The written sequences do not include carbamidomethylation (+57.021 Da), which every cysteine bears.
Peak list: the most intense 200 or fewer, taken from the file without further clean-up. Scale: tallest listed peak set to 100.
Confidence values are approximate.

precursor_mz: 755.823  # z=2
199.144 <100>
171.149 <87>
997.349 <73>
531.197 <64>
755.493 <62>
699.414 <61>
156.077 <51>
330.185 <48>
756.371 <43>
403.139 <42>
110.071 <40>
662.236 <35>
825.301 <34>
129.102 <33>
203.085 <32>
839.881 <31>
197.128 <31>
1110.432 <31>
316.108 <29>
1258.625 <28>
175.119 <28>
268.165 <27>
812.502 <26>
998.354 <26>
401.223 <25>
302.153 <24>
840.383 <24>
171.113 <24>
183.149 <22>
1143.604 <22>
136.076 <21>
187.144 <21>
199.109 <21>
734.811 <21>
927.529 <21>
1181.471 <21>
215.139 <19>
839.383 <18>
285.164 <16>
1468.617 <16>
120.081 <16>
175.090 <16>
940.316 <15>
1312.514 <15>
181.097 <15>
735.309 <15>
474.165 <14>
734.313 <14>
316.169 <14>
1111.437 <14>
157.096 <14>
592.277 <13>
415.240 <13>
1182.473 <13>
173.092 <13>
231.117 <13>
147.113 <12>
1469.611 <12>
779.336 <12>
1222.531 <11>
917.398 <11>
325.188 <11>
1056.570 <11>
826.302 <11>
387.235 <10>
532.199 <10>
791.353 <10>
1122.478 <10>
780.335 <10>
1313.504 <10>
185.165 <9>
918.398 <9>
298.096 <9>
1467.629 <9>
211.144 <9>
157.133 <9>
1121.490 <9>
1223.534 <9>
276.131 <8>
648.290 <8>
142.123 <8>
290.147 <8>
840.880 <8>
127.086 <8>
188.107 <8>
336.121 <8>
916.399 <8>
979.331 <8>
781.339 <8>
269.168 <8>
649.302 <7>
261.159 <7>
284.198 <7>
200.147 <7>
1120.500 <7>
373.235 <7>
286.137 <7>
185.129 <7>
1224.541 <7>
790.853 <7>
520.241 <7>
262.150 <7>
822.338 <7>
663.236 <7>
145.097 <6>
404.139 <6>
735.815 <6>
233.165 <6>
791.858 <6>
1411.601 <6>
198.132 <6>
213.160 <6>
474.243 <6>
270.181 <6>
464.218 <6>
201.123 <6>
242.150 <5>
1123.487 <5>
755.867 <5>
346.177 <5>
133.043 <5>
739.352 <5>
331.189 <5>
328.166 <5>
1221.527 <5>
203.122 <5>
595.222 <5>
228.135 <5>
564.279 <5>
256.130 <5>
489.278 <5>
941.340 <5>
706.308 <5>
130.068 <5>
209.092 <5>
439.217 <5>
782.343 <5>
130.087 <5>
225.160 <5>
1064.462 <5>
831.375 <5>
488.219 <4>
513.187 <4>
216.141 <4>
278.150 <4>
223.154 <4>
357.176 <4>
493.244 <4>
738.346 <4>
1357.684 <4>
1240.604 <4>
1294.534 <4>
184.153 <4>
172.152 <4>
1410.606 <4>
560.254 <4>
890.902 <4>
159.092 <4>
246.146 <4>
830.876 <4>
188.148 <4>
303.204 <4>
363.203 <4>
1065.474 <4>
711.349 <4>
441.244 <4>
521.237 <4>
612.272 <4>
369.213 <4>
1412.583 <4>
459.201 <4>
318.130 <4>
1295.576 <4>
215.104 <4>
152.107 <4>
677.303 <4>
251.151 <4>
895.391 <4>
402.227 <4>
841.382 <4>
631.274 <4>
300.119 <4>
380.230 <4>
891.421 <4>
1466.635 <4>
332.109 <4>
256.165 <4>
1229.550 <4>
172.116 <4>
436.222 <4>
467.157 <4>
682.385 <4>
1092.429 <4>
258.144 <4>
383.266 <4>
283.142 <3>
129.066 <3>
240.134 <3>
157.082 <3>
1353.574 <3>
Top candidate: VVMALGDYMGASCH (0.99)
Bonds covered: 10 of 13; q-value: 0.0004; Species: Mus musculus; Measured neutral mass: 1509.631 Da
Marked peaks: 199.14 b2; 171.15 a2; 997.35 y9; 531.20 y5; 156.08 y1; 330.19 b3; 403.14 y3; 110.07 imm H; 662.24 y6; 825.30 y7; 203.09 internal MA; 1110.43 y10; 316.11 y2; 998.35 y9 13C; 401.22 b4; 302.15 internal VMA; 171.11 internal LG; 136.08 imm Y; 1181.47 y11; 175.09 internal MA-28; 1312.51 y12; 316.17 internal MAL; 1111.44 y10 13C; 415.24 internal VMAL; 1182.47 y11 13C; 231.12 internal VM; 826.30 y7 13C; 532.20 y5 13C; 298.10 y2-18; 157.13 internal AL-28; 336.12 internal GDY; 979.33 y9-18; 200.15 b2 13C; 286.14 internal LGD; 185.13 internal AL; 663.24 y6 13C; 404.14 y3 13C; 242.15 internal ALG; 133.04 imm C(cam); 331.19 b3 13C; 203.12 internal VM-28; 513.19 y5-18; 357.18 internal ALGD; 172.15 a2 13C; 402.23 b4 13C; 172.12 internal LG 13C; 467.16 internal GDYM; 1092.43 y10-18; 129.07 internal GA; 157.08 y1 13C

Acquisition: The sample originates from Mus musculus. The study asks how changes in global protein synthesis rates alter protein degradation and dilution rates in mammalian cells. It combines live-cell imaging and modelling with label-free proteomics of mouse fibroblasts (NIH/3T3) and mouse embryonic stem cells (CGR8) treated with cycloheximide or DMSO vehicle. Protease used: trypsin. The instrument was Orbitrap Exploris 480, and the fragmentation method was HCD.